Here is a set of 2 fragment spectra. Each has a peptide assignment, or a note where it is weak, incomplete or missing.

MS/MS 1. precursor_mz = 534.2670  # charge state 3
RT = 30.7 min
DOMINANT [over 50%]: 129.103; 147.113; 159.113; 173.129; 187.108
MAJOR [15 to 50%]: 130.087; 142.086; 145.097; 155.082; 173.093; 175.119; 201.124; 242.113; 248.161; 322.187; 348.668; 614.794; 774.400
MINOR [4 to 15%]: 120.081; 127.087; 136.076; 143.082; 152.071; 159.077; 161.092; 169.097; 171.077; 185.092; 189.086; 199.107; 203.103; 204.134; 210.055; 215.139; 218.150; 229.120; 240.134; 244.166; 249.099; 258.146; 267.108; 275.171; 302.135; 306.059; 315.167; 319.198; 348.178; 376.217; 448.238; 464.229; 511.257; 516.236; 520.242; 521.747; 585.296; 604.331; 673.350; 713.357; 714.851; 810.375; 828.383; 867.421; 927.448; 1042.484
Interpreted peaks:
  129.103 y1-H2O
  130.087 y1-NH3
  145.097 a2
  147.113 y1
  155.082 b2-H2O
  173.093 b2
  242.113 b3-H2O
  248.161 y2
  302.135 EAT internal
  319.198 y3
  348.178 y6-H2O^2
  348.668 y6-NH3^2
  448.238 y4
  464.229 y8^2
  521.747 y9^2
  585.296 y5
  614.794 y10^2
  713.357 y6
  714.851 y12^2
  810.375 y7-H2O
  828.383 y7
  927.448 y8
  1042.484 y9
Top hit: ATSIK[Carboxymethyl]DVDQHEATK (75%)
Observed mass: 1599.779 Da

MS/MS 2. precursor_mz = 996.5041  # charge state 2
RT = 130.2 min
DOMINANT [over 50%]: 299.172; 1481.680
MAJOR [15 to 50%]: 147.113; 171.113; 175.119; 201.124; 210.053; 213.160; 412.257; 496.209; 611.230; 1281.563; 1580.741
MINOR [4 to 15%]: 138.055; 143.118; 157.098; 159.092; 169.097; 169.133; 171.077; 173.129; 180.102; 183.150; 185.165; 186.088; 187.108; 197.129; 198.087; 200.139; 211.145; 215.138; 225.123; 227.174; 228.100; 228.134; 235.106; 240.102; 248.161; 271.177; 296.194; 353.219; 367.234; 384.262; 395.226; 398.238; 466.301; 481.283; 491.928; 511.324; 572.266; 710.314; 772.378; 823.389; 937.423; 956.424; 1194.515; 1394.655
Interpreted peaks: none
Top hit: no confident match
Observed mass: 1990.994 Da

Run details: Species in the dataset: Caenorhabditis elegans and Homo sapiens. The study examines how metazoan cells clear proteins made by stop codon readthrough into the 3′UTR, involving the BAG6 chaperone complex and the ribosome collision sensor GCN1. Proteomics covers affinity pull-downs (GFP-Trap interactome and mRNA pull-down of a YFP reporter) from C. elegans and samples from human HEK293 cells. Enzyme used for proteolysis: trypsin. Fragment spectra were generated by HCD and measured on Q Exactive HF.